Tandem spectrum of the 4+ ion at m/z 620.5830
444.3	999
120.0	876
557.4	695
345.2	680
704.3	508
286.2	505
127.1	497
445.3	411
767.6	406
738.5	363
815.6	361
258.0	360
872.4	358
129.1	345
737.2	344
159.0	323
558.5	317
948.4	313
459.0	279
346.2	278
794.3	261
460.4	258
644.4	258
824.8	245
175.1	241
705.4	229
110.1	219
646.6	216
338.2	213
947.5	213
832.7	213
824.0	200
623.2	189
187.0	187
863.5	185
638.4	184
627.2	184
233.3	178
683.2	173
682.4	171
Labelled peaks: 110.1 immonium H, 120.0 immonium F, 159.0 immonium W, 175.1 y(1), 258.0 a(2), 286.2 b(2), 345.2 y(3), 444.3 y(4), 445.3 y(4) iso1, 557.4 y(5), 558.5 y(5) iso1, 623.2 b(5), 646.6 b(11)^2, 704.3 y(6), 705.4 y(6) iso1, 794.3 y(20)^3, 824.8 b(14)^2, 863.5 y(15)-17^2 or y(15)-18^2, 872.4 y(15)^2, 947.5 y(8)
Sequences that fit:
1. VWEAHNPLTDKQIDQFLVVAR (firm, 99%)
Modified residues: none
Elemental formula: C113H175N31O32
Theoretical neutral mass: 2478.3019 Da
Mass error: +0.4 ppm
Share of listed intensity explained: 60%
Precursor neutral mass: 2478.303 Da
Order not shown by the fragments: E3-H5, P7-K11, Q12-I13, V19-A20

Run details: enzyme=trypsin. Run on Orbitrap Fusion Lumos. Fragment m/z values are accurate only to about 0.5.